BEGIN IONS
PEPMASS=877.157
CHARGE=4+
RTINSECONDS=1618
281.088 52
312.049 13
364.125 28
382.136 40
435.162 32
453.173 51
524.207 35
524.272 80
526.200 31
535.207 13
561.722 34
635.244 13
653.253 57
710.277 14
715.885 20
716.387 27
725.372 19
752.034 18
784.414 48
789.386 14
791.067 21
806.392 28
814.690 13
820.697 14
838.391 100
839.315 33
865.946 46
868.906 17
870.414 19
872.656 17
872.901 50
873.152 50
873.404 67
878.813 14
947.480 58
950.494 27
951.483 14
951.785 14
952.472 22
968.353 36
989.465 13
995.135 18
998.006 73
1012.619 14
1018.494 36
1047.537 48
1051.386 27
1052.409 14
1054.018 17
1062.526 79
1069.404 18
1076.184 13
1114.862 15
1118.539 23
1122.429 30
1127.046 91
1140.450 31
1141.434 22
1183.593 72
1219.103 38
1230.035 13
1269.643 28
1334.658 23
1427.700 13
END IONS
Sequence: (+27.99)-HDTAAEGEETALEETYYHRLNPPQGFAFQR (0.85)
PTMs: formylation on the N-terminus; Formula: C154H221N43O52; Explained intensity: 79%; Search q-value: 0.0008; Protein: Myo-inositol catabolism protein IolB (iolB, A0A0H3C7W4); Position in protein: 175-204; Organism: Caulobacter vibrioides; Measured neutral mass: 3504.599 Da
Annotation: 725.372 is y6, 950.494 is y8, 1047.537 is y9, 524.272 is y9 2+, 715.885 is y12 2+, 784.414 is y13 2+, 865.946 is y14 2+, 947.480 is y15 2+, 998.006 is y16 2+, 1062.526 is y17 2+, 1127.046 is y18 2+, 1183.593 is y19 2+, 789.386 is y19 3+, 1219.103 is y20 2+, 1269.643 is y21 2+, 951.785 is y24 3+, 1018.494 is y26 3+, 281.088 is b2, 382.136 is b3, 453.173 is b4, 524.207 is b5, 653.253 is b6, 710.277 is b7, 839.315 is b8, 968.353 is b9, 1069.404 is b10, 535.207 is b10 2+, 1140.450 is b11, 1230.035 is b21 2+, 1054.018 is y17-NH3 2+, 1118.539 is y18-NH3 2+, 364.125 is b3-H2O, 435.162 is b4-H2O, 635.244 is b6-H2O, 1051.386 is b10-H2O, 526.200 is b10-H2O 2+, 1122.429 is b11-H2O, 561.722 is b11-H2O 2+, 872.656 is prec-H2O 4+, 872.901 is prec-NH3 4+, 716.387 is y12 2+ M+1, 873.152 is prec-NH3 4+ M+1, 873.404 is prec-NH3 4+ M+2

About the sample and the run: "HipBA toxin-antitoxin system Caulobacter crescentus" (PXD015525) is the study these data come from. Species of origin: Caulobacter vibrioides NA1000. The study examines three hipBA toxin-antitoxin modules in Caulobacter crescentus and their role in antibiotic persistence and phosphorylation of aminoacyl-tRNA synthetases. These runs are an initial phosphoproteome of unstressed wild-type NA1000 in exponential growth, analysed as strong cation exchange fractions enriched for phosphopeptides. Sample details: strain: NA1000; material: cells; genotype: wild type; time: exponential phase; medium: PYE; extract: SCX fraction, IMAC phosphopeptide enrichment. For digestion, trypsin was used. Mass spectrometer Q Exactive, fragmentation HCD.